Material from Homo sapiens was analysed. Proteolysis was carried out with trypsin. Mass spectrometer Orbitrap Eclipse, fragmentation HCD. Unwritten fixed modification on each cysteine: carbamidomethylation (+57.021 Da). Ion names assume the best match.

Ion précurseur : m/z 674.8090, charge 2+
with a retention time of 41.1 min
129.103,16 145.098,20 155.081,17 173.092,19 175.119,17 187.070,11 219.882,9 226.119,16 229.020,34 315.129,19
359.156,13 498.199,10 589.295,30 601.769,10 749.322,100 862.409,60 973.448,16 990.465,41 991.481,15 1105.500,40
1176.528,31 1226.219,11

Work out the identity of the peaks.
175.119 [y1 +R], 589.295 [y5], 749.322 [y6 +C], 862.409 [y7 +L], 990.465 [y8 +Q], 1105.500 [y9 +D], 1176.528 [y10 +A], 173.092 [b2 +AT], 359.156 [b4 +AD], 973.448 [y8-NH3], 155.081 [b2-H2O], 226.119 [b3-H2O], 145.098 [a2], 187.070 [internal AD], 315.129 [internal ADQ]

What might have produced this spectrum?
1. ATADQLCGEVER (0.99)

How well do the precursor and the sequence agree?
Compared with the calculated m/z (674.8117), the error amounts to -4.0 ppm.